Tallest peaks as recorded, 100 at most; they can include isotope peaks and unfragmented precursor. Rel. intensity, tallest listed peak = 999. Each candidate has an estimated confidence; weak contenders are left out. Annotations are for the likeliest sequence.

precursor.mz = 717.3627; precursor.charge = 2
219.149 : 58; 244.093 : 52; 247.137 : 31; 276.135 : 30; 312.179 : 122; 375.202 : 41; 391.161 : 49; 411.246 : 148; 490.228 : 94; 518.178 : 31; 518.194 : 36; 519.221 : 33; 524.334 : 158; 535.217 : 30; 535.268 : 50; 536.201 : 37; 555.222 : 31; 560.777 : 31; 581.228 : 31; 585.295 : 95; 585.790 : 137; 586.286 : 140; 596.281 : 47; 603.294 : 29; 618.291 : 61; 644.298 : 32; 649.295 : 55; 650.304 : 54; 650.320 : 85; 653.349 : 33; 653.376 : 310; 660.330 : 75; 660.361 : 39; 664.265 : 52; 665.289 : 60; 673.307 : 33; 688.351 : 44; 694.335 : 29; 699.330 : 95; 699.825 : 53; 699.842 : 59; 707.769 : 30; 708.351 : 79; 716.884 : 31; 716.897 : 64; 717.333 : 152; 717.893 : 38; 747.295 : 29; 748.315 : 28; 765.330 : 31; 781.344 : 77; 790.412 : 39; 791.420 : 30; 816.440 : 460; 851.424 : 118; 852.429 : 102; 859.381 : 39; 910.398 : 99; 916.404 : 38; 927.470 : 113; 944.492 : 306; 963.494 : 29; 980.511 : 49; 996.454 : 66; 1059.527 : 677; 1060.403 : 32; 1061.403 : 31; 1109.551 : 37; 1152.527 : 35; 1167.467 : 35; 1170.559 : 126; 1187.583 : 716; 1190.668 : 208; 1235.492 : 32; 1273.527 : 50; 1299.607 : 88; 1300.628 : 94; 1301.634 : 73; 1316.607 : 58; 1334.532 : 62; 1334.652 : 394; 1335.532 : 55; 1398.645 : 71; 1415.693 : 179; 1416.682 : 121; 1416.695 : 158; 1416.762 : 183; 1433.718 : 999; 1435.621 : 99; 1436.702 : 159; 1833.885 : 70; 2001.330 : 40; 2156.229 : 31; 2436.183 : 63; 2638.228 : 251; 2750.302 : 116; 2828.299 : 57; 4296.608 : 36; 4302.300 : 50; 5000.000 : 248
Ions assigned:
ion	m/z
a2	219.149
internal QD	244.093
internal FQ	276.135
y2	312.179
b3	375.202
internal FQD	391.161
y3	411.246
b4	490.228
internal FQDQ	519.221
y4	524.334
internal QDQY	535.217
internal DQYE	536.201
y9-18^2+	585.295
y9-17^2+	585.790
y9-17^2+ isotope	586.286
b5	618.291
y5	653.376
parent-18^2+	708.351
b6	781.344
y6	816.440
b7	910.398
y7-17	927.470
y7	944.492
y8	1059.527
y9-17	1170.559
y9	1187.583
y10	1334.652
parent	1433.718
Rank 1: VFQDQYEIVHR
Confidence in the match: almost certain
Competing matches: none close
PTMs: none
Theoretical neutral mass: 1432.7099 Da
Mass error: +0.7 ppm
Backbone bonds with an ion: 9 of 10
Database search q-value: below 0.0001
Observed mass: 1432.711 Da

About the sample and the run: This sample is of Adineta vaga origin. Recorded for this sample: material: whole animal soluble protein extract. Digestion: trypsin. Analysis was carried out on timsTOF Pro.